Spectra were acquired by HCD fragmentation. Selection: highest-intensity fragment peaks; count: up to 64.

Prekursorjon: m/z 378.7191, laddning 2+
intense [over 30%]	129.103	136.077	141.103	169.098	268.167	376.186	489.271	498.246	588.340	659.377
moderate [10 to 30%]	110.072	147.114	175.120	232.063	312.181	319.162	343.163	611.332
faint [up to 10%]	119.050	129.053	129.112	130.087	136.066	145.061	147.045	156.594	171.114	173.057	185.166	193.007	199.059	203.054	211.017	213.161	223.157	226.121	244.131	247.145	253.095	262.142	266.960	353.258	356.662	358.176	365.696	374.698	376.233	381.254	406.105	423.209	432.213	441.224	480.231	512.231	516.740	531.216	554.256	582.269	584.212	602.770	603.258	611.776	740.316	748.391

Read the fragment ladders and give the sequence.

Precursor: m/z 378.7191; charge: 2+; neutral mass: 755.424 Da.

From a start of water plus a proton (19.018), the y ions read from the C-terminal end:
y1 147.114: +128.096 = K
y2 262.142: +115.028 = D
y3 319.162: +57.020 = G
y4 376.186: +57.024 = G
y5 489.271: +113.085 = L/I
y6 588.340: +99.069 = V
y7 659.377: +71.037 = A
Last y -> MH+ (whole peptide): 97.05 = P

b series read N-terminus first; origin at a proton (1.007):
b2 169.098: +168.091 = a gap that may be A + P (this step gives no order)
b3 268.167: +99.069 = V
b4 381.254: +113.087 = L/I

The spectrum is assigned to PAVLGGDK, calculated mass 755.418 Da. The mass differences alone cannot distinguish L from I.

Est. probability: 99%
Identified fragments:
ion	m/z
y1-H2O	129.103
y1-NH3	130.087
a2	141.103
GD-CO internal	145.061
y1	147.114
b2	169.098
AV internal	171.114
GD internal	173.057
VL-CO internal	185.166
VL internal	213.161
y2-H2O	244.131
y2	262.142
b3	268.167
y3	319.162
LGGD internal	343.163
a4	353.258
y4-H2O	358.176
y4	376.186
b4	381.254
y5	489.271
y6	588.340
y7	659.377